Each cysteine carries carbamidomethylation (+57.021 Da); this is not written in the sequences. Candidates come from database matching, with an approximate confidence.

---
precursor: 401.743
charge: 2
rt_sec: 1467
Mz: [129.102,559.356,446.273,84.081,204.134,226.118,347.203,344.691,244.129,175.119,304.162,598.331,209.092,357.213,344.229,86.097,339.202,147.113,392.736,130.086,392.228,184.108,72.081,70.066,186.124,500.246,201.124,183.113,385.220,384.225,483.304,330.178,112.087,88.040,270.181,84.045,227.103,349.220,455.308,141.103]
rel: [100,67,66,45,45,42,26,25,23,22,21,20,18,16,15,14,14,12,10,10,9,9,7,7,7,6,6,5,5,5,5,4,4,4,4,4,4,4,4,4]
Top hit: DKLVTAR 0.98
Modifications: none
Molecular formula: C34H63N11O11
Calculated monoisotopic mass: 801.4709 Da
Intensity explained: 55%
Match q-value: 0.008
Source protein: Inosine-5'-monophosphate dehydrogenase (guaB, Q9HXM5)
Position in protein: 156-162
Taxon: Pseudomonas aeruginosa
Matched peaks:
72.081 V immonium
84.081 K-17 immonium
86.097 L/I immonium
88.040 a(1)
112.087 R-17 immonium
175.119 y(1)
183.113 internal-VT-18
201.124 internal-VT
226.118 b(2)-18
227.103 b(2)-17
244.129 b(2)
330.178 y(3)-17
339.202 b(3)-18
344.229 y(6)^2
347.203 y(3)
357.213 b(3)
392.736 precursor-18^2
446.273 y(4)
559.356 y(5)

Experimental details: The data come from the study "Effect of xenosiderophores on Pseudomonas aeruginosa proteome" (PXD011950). Derived from Pseudomonas aeruginosa PAO1. The study asks how Pseudomonas aeruginosa changes its proteome when it senses siderophores made by other microbes (xenosiderophores). PAO1 was grown under iron starvation with or without different xenosiderophores, and cell lysates were analysed by shotgun proteomics in biological triplicates. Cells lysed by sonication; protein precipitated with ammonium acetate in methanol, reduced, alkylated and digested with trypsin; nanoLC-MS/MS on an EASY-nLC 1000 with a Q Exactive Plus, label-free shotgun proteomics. Sample conditions: strain: PAO1; material: cell lysate; medium: iron-starvation medium. Protein digestion was performed with trypsin.